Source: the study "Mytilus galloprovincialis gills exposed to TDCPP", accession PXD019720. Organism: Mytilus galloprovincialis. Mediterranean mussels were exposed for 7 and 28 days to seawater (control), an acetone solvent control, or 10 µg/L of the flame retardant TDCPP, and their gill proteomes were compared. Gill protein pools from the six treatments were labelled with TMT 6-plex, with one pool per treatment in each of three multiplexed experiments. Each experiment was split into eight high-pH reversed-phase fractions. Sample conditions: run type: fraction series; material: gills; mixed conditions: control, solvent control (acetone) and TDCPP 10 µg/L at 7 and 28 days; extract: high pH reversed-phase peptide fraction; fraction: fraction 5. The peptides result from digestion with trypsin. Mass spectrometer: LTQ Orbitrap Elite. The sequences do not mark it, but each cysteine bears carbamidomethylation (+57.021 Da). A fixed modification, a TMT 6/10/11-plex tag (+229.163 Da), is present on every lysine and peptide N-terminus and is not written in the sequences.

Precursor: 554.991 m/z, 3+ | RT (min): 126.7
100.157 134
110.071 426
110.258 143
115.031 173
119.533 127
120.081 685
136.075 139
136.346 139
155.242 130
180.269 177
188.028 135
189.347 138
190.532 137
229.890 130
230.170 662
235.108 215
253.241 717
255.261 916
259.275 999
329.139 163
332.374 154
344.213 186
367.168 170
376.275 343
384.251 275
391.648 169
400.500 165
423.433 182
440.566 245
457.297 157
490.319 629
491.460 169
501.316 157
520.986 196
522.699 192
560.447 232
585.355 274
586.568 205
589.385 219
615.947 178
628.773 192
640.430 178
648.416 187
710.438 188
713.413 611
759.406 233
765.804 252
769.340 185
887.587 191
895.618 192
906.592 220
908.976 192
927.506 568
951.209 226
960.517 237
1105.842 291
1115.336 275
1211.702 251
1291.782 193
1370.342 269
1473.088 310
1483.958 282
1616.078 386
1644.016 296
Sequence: NIQAGVDFVNK 0.99
Formula: C69[13C]8H125N17[15N]2O21 | Calculated monoisotopic mass: 1661.9507 Da | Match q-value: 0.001 | Protein's organism: Mytilus galloprovincialis
Identified fragments: 120.081 -> imm F | 230.170 -> cleaved tag | 490.319 -> y(2) | 713.413 -> b(5) | 927.506 -> b(7) | 376.275 -> y(1) | 585.355 -> b(3) | 589.385 -> y(3) | 344.213 -> b(1) | 457.297 -> b(2)